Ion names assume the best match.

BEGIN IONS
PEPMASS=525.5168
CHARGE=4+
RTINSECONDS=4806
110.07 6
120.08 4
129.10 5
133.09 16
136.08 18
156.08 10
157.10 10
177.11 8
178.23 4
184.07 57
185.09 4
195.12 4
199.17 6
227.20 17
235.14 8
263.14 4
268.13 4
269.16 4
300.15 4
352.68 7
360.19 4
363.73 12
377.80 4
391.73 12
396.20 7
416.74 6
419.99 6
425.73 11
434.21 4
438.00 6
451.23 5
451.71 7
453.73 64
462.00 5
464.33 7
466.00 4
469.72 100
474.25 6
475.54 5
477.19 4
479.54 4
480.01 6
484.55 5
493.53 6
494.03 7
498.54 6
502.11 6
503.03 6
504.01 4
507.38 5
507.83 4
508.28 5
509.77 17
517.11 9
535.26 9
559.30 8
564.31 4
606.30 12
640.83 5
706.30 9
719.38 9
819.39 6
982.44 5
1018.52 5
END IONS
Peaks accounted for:
- y(1), 156.08
- y(2), 269.16
- y(4), 535.26
- y(4) 2+, 268.13
- y(5), 606.30
- y(6), 719.38
- y(6) 2+, 360.19
- y(7) 2+, 416.74
- y(8) 2+, 474.25
- y(9), 1018.52
- y(9) 2+, 509.77
- y(10) 2+, 559.30
- y(11) 2+, 640.83
- b(2), 185.09
- b(6), 706.30
- b(7), 819.39
- b(8), 982.44
- a(2), 157.10
- int(ADI), 300.15
- int(LAHE), 451.23
- imm. H, 110.07
- imm. Y, 136.08
Shortlist:
#1 SPDDKYIYVADILAHEIH, very high, 99%
Modified residues: none | Formula: C96H143N23O30 | Intensity explained: 26% | Cleavages seen: 12 of 17 | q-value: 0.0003 | Source protein: Serum paraoxonase/arylesterase 2 (PON2, Q15165) | Location: 228-245 | Taxon: Homo sapiens | Order taken from the database: S1-P2, D3-Y6, H15-E16

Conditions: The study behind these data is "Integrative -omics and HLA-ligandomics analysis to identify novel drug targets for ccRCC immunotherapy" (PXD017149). Sample from Homo sapiens. Experimental condition: material: tumor tissue; clinical group: clear cell renal cell carcinoma; extract: HLA class II peptides (Tü39 and L243 immunoprecipitation). These peptides were analyzed without prior protease digestion. The spectra come from LTQ Orbitrap, and fragmentation was by HCD.